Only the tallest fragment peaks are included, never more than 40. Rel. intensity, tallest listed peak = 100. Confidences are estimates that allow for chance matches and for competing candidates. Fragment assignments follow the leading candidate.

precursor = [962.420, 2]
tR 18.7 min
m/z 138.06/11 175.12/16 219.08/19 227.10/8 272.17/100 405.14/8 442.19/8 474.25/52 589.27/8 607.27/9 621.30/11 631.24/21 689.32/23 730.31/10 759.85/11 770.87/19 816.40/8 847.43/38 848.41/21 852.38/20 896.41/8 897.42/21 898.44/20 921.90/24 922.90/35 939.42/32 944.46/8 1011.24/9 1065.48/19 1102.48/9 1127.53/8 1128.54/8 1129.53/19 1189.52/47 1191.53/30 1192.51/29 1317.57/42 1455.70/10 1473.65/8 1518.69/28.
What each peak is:
- y1 +R, 175.12
- y2 +P, 272.17
- y6, 689.32
- y7 +Y, 852.38
- y8 +S, 939.42
- y9 +Y, 1102.48
- y10 +S, 1189.52
- y11 +Q, 1317.57
- y13 +GV, 1473.65
- b6, 607.27
- b6-H2O, 589.27
Sequence: DFSTGVQSYSYSSQDPR - 99%
PTMs: none
Cleavages seen: 9 of 16
Protein: DNA-dependent protein kinase catalytic subunit (PRKDC, P78527)
Position in protein: 2044-2060
Organism: Homo sapiens
Order not fixed by the main ion series: D1-T4, G5-V6, S12-D15

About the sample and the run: The sample was obtained from Homo sapiens. Sample conditions: run type: fraction series; strain: HEK293; material: cells; fraction: 04. The fragmentation method was HCD.